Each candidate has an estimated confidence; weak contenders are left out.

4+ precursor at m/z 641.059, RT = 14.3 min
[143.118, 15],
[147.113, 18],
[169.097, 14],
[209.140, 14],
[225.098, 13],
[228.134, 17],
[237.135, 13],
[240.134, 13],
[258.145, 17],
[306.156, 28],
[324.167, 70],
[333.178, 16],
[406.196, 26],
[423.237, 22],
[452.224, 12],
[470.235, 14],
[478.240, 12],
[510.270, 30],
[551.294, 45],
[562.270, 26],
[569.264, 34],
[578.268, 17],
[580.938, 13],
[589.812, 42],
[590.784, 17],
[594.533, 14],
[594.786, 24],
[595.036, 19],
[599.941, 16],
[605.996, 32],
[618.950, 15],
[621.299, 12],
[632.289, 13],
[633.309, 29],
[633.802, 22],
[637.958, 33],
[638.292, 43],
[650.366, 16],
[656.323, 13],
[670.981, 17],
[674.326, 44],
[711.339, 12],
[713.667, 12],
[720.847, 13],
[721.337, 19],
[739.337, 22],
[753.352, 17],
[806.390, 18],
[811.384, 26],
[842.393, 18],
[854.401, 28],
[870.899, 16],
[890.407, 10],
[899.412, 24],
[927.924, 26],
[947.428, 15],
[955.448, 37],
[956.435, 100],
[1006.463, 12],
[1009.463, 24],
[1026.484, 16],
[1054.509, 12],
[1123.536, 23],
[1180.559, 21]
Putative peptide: VSHVGAVGGGGGGEEKESGVHGFHGEK
Posterior probability: 99%
Modified residues: none
Calculated mass: 2560.2055 Da
Intensity explained: 61%
Observed mass: 2560.207 Da
Assignments: 147.113: y1; 169.097: b2-H2O; 209.140: HV-CO internal; 225.098: SH internal; 228.134: VGA internal; 237.135: HV internal; 258.145: y2-H2O; 306.156: b3-H2O; 324.167: b3; 333.178: y3; 406.196: y7^2; 423.237: b4; 452.224: y4-H2O; 470.235: y4; 551.294: b6; 580.938: y17^3; 594.533: y25^4; 594.786: y25^4 iso1; 595.036: y25^4 iso2; 599.941: y18^3; 618.950: y19^3; 637.958: y20^3; 638.292: y20^3 iso1; 650.366: b7; 656.323: y12^2; 670.981: y21^3; 674.326: y6; 713.667: y23^3; 720.847: y13^2; 811.384: y7; 842.393: y16^2; 870.899: y17^2; 890.407: y18-H2O^2; 899.412: y18^2; 927.924: y19^2; 947.428: y20-H2O^2; 956.435: y20^2; 1054.509: y10

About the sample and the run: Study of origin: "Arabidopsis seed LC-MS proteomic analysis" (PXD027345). The sample was sourced from Arabidopsis thaliana. Digestion protease: trypsin. Mass spectrometer: Q Exactive HF. Fragmentation method: HCD.